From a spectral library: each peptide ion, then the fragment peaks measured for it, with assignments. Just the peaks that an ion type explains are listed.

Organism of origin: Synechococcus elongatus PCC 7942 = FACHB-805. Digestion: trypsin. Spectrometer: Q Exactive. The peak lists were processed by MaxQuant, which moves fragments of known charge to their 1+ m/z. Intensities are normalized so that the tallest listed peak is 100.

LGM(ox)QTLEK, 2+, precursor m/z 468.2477
129.102	39	y1-H2O+
130.086	34	y1-NH3+
143.118	25	a2+
147.113	45	y1+
171.113	32	b2+
187.144	6	int TL-CO
205.064	7	int GM(ox)
212.103	10	int QT-H2O
215.140	7	int TL
230.113	7	int QT
258.145	30	y2-H2O+
276.103	9	int M(ox)Q
276.155	25	y2+
318.148	8	b3+
333.122	6	int GM(ox)Q
389.239	22	y3+
434.170	7	int GM(ox)QT
490.289	29	y4+
529.246	8	b5-H2O+
547.256	5	b5+
600.334	7	y5-H2O+
601.323	25	y5-NH3+
618.346	24	y5+
701.385	24	y6-CH4SO+
758.403	96	y7-CH4SO+
765.380	24	y6+
822.403	100	y7+
Conf.: secure

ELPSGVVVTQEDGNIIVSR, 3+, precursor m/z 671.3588
129.102	17	int GV-CO
157.097	11	int GV
158.092	10	y1-NH3+
171.149	12	int VV-CO
172.071	7	int GN
175.119	61	y1+
183.114	11	int VT-H2O
185.092	17	int PS
185.165	83	int IV-CO
199.145	6	int VV
201.123	12	int VT
212.103	9	int TQ-H2O
213.160	50	int IV
215.139	93	a2+
224.103	10	int PSG-H2O
225.124	9	b2-H2O+
228.134	10	int NI
230.113	30	int TQ
242.114	26	int PSG
243.135	17	b2+
262.151	35	y2+
287.099	8	int DGN
341.182	71	int PSGV
359.156	9	int TQE
361.220	56	y3+
440.251	72	int PSGVV
474.304	100	y4+
539.319	23	int PSGVVV
565.299	18	b6-H2O+
583.302	8	b6+
587.391	25	y5+
758.452	57	y7+
873.474	71	y8+
985.486	9	y9-NH3+
1002.522	50	y9+
1130.584	14	y10+
1231.628	22	y11+
Conf.: secure